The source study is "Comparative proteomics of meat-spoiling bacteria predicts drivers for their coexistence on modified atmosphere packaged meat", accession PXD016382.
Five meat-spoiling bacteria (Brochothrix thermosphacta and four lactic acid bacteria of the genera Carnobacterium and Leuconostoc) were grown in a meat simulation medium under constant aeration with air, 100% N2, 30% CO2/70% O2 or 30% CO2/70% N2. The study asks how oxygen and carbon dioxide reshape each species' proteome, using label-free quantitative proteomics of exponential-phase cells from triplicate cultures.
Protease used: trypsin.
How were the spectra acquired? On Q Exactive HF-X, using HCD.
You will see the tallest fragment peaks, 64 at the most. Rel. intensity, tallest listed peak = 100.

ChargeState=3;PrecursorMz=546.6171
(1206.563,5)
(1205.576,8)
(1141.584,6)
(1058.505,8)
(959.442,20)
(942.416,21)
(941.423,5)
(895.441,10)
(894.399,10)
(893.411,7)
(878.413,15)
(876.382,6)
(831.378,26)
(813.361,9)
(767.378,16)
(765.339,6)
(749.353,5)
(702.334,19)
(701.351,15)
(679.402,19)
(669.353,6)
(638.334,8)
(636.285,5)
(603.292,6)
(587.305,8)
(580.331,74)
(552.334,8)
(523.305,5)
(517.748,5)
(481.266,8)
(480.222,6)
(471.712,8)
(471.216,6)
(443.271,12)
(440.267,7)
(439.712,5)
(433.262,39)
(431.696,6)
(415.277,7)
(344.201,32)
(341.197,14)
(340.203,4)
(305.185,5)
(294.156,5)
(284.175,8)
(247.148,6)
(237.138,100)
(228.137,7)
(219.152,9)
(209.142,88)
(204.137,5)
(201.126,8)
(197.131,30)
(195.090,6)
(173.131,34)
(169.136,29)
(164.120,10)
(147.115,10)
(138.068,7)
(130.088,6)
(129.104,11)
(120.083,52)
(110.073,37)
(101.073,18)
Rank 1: HVPVFVQEDM[+15.9949]VGHK, probability 99%
Modified residues: oxidation on M10
Calculated monoisotopic mass: 1636.8032 Da
Error: +16.0 ppm
Bond coverage: 11 of 13
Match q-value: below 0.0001
Species: Leuconostoc gelidum
Precursor neutral mass: 1636.829 Da
Order not shown by the fragments: H1-V2, P3-V4
Interpreted peaks: 101.073 imm. Q, 110.073 imm. H, 120.083 imm. F, 129.104 y1-H2O, 130.088 y1-NH3, 147.115 y1, 169.136 int. VP-CO, 195.090 int. GH, 197.131 int. VP, 209.142 a2, 219.152 int. VF-CO, 228.137 int. VQ, 237.138 b2, 247.148 int. VF, 284.175 y2, 294.156 y5++, 340.203 b6++, 341.197 y3, 344.201 int. PVF, 433.262 b4, 440.267 y4, 443.271 int. VPVF, 471.216 y8-H2O++, 471.712 y8-NH3++, 480.222 y8++, 523.305 y5-CH4SO, 552.334 a5, 580.331 b5, 587.305 y5, 603.292 y10++, 638.334 y6-CH4SO, 669.353 y12-CH4SO++, 679.402 b6, 701.351 y12++, 702.334 y6, 767.378 y7-CH4SO, 813.361 y7-H2O, 831.378 y7, 895.441 y8-CH4SO, 941.423 y8-H2O, 942.416 y8-NH3, 959.442 y8, 1058.505 y9, 1141.584 y10-CH4SO, 1205.576 y10